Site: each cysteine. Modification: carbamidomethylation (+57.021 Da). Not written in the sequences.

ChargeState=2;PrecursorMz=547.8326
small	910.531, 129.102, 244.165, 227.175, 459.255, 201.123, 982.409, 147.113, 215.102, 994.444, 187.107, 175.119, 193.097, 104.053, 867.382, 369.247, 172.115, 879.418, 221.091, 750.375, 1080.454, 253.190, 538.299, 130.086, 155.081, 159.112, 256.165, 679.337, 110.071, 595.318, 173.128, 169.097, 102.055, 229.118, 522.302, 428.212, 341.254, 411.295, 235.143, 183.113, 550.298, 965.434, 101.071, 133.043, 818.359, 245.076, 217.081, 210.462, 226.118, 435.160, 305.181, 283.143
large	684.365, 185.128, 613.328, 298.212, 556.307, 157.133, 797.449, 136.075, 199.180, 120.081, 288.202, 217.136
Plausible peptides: {"AILLAGPPGTGK": "99%"}
Calculated monoisotopic mass: 1093.6495 Da | Error: +1.0 ppm | Share of listed intensity explained: 60% | Bonds covered: 8 of 11 | Protein: RuvB-like helicase (LOC116289581, A0A6P8HIC3) | Protein positions: 65-76 | Measured neutral mass: 1093.651 Da | Residues whose order the peaks leave open: A1-I2, P8-G9, T10-G11
Fragment assignments: 684.37 y8 | 185.13 b2 | 613.33 y7 | 298.21 b3 | 556.31 y6 | 157.13 a2 | 797.45 y9 | 199.18 internal-IL-CO | 910.53 y10 | 129.10 y1-H2O | 227.18 internal-IL | 459.26 y5 | 147.11 y1 | 187.11 y2-NH3 | 538.30 y6-H2O | 130.09 y1-NH3 | 155.08 internal-GP | 595.32 y7-H2O | 411.30 b4 | 226.12 internal-AGP | 305.18 y3

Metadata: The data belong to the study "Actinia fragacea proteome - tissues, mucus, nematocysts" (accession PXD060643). Taxonomy: Actinia fragacea. Experimental condition: material: nematocysts; extract: SDT buffer protein extract, trypsin digest. Enzyme used for proteolysis: trypsin. Acquired on Q Exactive HF.